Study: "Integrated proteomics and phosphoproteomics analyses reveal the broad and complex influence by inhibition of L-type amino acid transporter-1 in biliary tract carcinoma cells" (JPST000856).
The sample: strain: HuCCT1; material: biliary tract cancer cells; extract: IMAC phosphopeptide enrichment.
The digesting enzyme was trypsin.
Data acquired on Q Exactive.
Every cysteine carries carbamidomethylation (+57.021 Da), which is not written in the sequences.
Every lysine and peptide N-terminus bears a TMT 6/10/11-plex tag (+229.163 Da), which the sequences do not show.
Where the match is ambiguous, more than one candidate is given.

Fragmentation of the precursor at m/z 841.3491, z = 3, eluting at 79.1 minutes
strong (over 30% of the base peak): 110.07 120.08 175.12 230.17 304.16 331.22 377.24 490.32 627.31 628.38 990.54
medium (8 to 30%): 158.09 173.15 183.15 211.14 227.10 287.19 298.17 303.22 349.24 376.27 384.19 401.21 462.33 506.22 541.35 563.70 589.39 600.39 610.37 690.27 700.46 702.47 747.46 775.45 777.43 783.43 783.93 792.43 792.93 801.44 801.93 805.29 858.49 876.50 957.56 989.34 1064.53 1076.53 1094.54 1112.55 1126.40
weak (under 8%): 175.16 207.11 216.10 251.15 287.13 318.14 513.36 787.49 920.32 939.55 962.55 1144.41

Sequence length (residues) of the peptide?
A total of 19 residues.

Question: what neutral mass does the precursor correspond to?
Taking the proton mass 1.00728 off the m/z and then multiplying by 3 gives 2521.025 Da.

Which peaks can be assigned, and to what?
230.17 cleaved tag, 110.07 imm. H, 304.16 y_2+, 120.08 imm. F, 628.38 b_4+, 175.12 y_1+, 331.22 b_1+, 990.54 b_7+, 541.35 b_3+, 506.22 y_4+, 775.45 b_5+, 183.15 internal-PL-CO, 610.37 b_4-H2O+, 876.50 b_6+, 303.22 a_1+, 805.29 y_7-H3PO4+, 211.14 internal-PL, 158.09 y_1-NH3+, 747.46 a_5+, 690.27 y_6-H3PO4+, 858.49 b_6-H2O+, 600.39 a_4+, 298.17 internal-PLS, 513.36 a_3+, 920.32 y_8-H3PO4+, 287.13 y_2-NH3+, 251.15 internal-LH, 962.55 a_7+, 216.10 internal-TN

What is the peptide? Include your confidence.
#1 TPLSFTNPLHS(+79.97)DDS(+79.97)DSDER - 0.98

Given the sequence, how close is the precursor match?
Calculated m/z: 841.3489; error: +0.2 ppm.